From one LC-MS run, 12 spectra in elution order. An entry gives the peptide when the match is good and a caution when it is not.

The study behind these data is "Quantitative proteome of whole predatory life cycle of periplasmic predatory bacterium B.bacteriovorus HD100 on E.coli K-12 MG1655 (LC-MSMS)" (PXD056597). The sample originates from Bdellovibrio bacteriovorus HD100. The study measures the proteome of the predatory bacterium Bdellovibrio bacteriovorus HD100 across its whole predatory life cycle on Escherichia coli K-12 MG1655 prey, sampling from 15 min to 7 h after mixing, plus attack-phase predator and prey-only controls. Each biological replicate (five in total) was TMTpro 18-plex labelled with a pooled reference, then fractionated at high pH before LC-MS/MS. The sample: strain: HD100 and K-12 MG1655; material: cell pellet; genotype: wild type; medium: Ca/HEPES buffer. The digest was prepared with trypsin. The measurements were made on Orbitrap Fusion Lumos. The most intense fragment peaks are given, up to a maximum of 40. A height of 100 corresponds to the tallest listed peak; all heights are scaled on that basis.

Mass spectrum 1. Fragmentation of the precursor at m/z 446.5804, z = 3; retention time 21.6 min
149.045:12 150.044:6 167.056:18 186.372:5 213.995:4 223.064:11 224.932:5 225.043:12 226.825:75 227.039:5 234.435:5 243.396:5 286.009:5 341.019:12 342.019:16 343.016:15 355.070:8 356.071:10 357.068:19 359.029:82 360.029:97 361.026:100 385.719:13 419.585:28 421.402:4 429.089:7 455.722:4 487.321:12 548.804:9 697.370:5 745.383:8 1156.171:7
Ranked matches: no peptide assigned
Precursor neutral mass: 1336.719 Da

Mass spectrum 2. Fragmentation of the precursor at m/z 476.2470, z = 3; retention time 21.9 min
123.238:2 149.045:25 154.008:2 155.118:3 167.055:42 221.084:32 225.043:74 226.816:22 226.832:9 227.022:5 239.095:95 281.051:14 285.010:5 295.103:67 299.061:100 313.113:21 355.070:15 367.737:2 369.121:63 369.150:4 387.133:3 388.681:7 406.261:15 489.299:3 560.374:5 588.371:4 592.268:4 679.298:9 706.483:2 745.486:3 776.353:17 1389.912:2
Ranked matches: no peptide assigned
Precursor neutral mass: 1425.719 Da

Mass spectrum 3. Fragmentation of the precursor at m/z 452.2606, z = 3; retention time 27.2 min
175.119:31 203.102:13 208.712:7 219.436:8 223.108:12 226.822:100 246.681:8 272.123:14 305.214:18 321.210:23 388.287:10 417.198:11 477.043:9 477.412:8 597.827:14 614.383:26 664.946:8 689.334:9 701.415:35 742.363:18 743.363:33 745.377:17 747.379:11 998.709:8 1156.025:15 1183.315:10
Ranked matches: none found
Precursor neutral mass: 1353.760 Da

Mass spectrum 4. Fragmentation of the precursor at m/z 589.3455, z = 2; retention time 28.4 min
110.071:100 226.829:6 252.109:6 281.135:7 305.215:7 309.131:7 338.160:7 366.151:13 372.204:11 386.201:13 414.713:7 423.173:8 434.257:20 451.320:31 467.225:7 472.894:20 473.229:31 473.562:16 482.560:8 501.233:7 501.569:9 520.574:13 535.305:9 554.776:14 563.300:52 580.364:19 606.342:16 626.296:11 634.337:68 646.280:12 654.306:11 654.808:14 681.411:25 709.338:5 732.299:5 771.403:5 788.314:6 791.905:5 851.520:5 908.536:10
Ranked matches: no confident match
Precursor neutral mass: 1176.676 Da

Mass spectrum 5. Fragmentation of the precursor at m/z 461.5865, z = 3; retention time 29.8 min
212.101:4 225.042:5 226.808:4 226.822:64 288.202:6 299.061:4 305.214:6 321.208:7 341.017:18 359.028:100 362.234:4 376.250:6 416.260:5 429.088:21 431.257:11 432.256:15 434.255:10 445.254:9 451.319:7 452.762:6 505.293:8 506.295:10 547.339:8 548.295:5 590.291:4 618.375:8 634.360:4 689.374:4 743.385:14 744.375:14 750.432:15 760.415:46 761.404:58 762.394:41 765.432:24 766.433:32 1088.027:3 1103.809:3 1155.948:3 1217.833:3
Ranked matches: unknown
Precursor neutral mass: 1381.738 Da

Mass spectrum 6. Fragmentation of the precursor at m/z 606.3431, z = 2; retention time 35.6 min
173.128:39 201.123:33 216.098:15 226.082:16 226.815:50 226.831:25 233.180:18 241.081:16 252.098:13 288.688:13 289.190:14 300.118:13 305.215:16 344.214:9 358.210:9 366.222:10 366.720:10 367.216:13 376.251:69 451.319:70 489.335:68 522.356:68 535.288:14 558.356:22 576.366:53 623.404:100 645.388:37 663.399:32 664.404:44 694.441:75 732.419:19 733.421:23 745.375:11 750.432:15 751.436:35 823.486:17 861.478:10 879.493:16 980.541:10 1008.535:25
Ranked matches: unassigned
Precursor neutral mass: 1210.672 Da

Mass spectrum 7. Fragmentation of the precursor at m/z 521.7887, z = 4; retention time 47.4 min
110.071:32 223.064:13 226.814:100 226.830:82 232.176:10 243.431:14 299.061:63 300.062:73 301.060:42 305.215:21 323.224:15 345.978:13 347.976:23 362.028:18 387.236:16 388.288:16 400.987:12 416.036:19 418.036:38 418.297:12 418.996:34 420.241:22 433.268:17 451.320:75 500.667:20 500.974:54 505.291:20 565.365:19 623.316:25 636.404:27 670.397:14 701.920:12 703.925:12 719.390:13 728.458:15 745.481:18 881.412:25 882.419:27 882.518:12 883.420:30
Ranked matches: no confident match
Precursor neutral mass: 2083.126 Da

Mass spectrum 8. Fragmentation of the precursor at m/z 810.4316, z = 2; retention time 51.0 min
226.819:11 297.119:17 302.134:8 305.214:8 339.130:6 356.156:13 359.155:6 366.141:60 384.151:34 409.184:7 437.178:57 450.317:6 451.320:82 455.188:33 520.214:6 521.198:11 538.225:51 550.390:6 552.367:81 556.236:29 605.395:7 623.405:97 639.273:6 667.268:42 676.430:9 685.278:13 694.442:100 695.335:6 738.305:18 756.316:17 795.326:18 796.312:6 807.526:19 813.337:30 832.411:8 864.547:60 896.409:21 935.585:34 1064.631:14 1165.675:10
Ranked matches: no peptide assigned
Precursor neutral mass: 1618.849 Da

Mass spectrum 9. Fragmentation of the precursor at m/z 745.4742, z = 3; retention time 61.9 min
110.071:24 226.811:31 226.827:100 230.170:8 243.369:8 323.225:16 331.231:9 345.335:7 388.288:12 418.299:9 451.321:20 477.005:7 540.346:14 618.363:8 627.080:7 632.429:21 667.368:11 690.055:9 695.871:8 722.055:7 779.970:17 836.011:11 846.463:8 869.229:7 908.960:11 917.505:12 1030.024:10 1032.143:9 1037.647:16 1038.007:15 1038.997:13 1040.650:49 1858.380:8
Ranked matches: unassigned
Precursor neutral mass: 2233.401 Da

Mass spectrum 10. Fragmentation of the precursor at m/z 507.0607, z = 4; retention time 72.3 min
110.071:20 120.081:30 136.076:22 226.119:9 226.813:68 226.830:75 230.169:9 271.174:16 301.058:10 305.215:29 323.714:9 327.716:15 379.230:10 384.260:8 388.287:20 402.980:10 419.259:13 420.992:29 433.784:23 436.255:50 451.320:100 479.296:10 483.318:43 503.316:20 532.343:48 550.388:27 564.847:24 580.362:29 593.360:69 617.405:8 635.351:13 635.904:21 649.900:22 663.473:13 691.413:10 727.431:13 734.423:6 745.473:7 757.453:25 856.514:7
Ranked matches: {"(tmtpro)-EK(tmtpro)VYGLFEK(tmtpro)": 0.98}
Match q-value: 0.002 | Precursor neutral mass: 2024.214 Da | Stretches of unproven order: E1-K2
Annotation:
110.071 20 n/a
120.081 30 Imm-F
136.076 22 Imm-Y
226.119 9 n/a
226.813 68 n/a
226.830 75 n/a
230.169 9 n/a
271.174 16 n/a
301.058 10 n/a
305.215 29 intact tag
323.714 9 n/a
327.716 15 n/a
379.230 10 n/a
384.260 8 n/a
388.287 20 n/a
402.980 10 n/a
419.259 13 n/a
420.992 29 n/a
433.784 23 b2++
436.255 50 n/a
451.320 100 y1
479.296 10 n/a
483.318 43 b3++
503.316 20 n/a
532.343 48 n/a
550.388 27 n/a
564.847 24 b4++
580.362 29 y2
593.360 69 b5++
617.405 8 n/a
635.351 13 n/a
635.904 21 n/a
649.900 22 b6++
663.473 13 n/a
691.413 10 n/a
727.431 13 y3
734.423 6 n/a
745.473 7 n/a
757.453 25 n/a
856.514 7 n/a

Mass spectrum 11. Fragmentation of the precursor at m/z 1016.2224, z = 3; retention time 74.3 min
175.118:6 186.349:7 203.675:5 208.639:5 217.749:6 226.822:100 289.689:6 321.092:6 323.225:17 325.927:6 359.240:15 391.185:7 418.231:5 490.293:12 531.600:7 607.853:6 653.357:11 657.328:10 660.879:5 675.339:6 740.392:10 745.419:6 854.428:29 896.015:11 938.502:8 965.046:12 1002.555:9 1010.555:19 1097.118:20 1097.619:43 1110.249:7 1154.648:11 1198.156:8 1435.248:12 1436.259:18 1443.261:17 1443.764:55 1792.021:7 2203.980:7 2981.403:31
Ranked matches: unidentified
Precursor neutral mass: 3045.645 Da

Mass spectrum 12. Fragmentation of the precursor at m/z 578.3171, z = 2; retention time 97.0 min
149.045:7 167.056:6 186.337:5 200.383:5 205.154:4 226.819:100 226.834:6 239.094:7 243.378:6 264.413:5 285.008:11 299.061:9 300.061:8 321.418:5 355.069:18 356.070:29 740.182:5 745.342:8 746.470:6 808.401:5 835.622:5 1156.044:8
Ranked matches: no confident match
Precursor neutral mass: 1154.620 Da